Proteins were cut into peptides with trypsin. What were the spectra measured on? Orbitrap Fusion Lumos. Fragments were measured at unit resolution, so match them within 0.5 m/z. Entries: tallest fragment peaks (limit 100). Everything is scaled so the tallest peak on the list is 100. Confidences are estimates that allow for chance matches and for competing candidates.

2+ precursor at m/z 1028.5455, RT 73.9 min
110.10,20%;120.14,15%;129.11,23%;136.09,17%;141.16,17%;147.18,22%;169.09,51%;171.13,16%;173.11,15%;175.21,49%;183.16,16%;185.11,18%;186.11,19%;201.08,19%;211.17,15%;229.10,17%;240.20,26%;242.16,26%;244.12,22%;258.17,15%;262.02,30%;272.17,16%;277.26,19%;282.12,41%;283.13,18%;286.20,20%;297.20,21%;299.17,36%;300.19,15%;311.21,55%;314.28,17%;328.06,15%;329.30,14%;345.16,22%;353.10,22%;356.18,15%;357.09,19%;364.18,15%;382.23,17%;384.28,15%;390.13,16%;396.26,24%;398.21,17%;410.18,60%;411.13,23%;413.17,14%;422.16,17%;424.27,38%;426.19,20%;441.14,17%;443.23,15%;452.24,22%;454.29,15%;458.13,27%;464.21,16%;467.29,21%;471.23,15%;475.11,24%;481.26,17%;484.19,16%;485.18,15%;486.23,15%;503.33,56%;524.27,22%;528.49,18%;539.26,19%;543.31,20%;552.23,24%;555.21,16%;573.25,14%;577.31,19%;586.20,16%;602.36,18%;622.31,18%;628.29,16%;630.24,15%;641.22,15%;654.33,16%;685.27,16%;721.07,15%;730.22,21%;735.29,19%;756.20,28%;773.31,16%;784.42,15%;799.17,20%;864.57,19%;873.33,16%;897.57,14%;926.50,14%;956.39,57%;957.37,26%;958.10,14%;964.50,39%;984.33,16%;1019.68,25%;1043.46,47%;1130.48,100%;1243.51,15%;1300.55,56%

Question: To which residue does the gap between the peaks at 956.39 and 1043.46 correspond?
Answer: A difference of 87.07 is observed; it matches serine (S), residue mass 87.03.

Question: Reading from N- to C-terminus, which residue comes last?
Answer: R, that is, arginine.

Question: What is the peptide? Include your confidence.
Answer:
1. AAPALQGFGISSPEQVSAAVR - 0.99

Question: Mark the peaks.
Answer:
mz,ion
175.21,y1
345.16,y3
503.33,y5
602.36,y6
730.22,y7
956.39,y9
1043.46,y10
1130.48,y11
1243.51,y12
622.31,y12 2+
1300.55,y13
240.20,b3
311.21,b4
424.27,b5
552.23,b6
756.20,b8
926.50,b10
398.21,y4-H2O
486.23,y5-NH3
396.26,a5
524.27,a6
1019.68,precursor-H2O 2+
120.14,imm F
957.37,y9 iso1

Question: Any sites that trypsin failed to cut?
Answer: Zero.

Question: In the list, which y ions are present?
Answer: y1, y3, y5, y6, y7, y9, y10, y11, y12 and y13.

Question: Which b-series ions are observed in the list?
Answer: b3, b4, b5, b6, b8 and b10.

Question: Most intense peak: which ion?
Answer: For m/z 1130.48, the assignment is y11: the last 11 residues (SSPEQVSAAVR), charge 1+.